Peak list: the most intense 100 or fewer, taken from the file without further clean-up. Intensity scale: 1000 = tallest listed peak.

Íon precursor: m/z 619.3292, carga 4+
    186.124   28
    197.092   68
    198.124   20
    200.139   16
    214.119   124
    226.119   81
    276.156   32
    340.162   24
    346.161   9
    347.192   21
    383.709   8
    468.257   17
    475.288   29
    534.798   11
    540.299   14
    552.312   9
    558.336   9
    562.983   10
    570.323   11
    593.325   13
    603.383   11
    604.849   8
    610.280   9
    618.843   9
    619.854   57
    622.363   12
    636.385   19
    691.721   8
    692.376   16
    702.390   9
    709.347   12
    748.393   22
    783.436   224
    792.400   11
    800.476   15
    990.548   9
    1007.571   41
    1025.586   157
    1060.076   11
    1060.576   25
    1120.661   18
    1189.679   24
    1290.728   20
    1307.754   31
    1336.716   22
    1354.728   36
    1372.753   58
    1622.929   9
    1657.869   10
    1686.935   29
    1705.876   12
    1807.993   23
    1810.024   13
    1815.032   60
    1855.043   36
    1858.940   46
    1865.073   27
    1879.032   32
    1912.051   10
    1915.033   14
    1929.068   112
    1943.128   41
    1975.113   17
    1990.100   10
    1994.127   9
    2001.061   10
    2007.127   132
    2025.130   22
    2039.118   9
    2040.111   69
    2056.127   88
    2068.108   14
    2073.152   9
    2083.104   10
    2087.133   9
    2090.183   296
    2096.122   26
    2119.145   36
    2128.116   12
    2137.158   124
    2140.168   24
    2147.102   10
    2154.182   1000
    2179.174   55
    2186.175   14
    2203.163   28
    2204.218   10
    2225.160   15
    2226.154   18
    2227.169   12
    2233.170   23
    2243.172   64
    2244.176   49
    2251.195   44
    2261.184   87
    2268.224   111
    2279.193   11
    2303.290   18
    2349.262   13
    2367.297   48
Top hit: VNP(+15.99)QNKAARLQISM(+15.99)C(+57.02)QKKAKE, 0.25
Observed mass: 2473.288 Da
Marked peaks: 186.124 a2; 197.092 b2-NH3; 214.119 b2; 276.156 y2; 347.192 y3; 475.288 y4; 593.325 y15³⁺; 603.383 y5; 2128.116 b18; 2243.172 y19-H2O; 2244.176 y19-H2O isotope; 2261.184 y19

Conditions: Sample species: Homo sapiens. Conditions of this sample: strain: HEK 293T cells (expression host); material: purified recombinant Sgk3 protein; extract: GluC digest. Digestion of the proteins employed Glu-C. Acquired on Q Exactive. Multiply charged fragments may be listed at their singly charged m/z, since the data were charge-deconvoluted.